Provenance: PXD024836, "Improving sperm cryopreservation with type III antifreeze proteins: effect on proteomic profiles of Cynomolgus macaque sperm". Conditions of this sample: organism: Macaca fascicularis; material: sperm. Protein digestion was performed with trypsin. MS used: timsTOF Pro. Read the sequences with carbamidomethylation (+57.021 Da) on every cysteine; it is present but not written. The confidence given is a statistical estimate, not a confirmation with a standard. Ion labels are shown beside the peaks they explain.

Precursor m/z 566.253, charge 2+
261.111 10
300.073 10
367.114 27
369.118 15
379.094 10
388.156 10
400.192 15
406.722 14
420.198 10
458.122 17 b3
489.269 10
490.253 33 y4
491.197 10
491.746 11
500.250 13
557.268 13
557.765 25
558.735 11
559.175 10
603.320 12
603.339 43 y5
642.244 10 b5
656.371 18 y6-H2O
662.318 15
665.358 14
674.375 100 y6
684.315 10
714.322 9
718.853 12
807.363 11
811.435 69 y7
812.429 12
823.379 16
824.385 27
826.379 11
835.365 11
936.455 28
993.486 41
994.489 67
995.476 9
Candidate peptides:
* CCHAISLDR: firm, 98%
Explained intensity: 35%
Bond coverage: 4 of 8
Termini: one end was not made by the enzyme